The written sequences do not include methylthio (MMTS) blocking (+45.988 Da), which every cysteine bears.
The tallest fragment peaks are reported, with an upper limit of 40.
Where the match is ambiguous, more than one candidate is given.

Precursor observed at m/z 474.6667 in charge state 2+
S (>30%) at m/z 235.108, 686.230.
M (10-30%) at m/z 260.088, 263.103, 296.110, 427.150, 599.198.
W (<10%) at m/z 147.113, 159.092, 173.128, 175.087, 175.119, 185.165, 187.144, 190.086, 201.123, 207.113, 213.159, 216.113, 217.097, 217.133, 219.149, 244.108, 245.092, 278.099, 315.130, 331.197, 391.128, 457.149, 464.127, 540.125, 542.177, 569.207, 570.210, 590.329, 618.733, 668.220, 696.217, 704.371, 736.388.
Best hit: DFSGDMCK (almost certain)
Modified residues: only the fixed ones | Molecular formula: C37H57N9O14S3 | Precursor error: +0.1 ppm | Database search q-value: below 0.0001 | Source protein: Nucleolar transcription factor 1 (Ubtf, P25976) | Protein positions: 62-69 | Precursor neutral mass: 947.319 Da | Order not fixed by the main ion series: D1-F2
Labelled peaks: y1 147.11, y2 296.11, y3 427.15, y4 542.18, y5 599.20, y6 686.23, b2 263.10, y2-H2O 278.10, y6-H2O 668.22, b2-H2O 245.09, a2 235.11, int. SGD 260.09, int. SGDM 391.13

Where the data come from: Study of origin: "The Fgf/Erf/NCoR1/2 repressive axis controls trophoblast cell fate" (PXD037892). This one is from Mus musculus. Anti-FLAG M2 co-immunoprecipitation from nuclear extracts of Tbl1x-3xFlag trophoblast stem cells; on-bead trypsin/LysC digestion; nano RSLC coupled to Orbitrap Fusion Lumos or Q Exactive HF. Recorded for this sample: strain: TSGFP trophoblast stem cell line; material: trophoblast stem cells; genotype: Tbl1x-3xFlag overexpression; treatment: PD0325901; dose: 3 µM; extract: anti-FLAG co-immunoprecipitation of nuclear extract, on-bead digest; method: Orbitrap Fusion Lumos. Proteins were subjected to digestion with trypsin. Peptide fragmentation: HCD.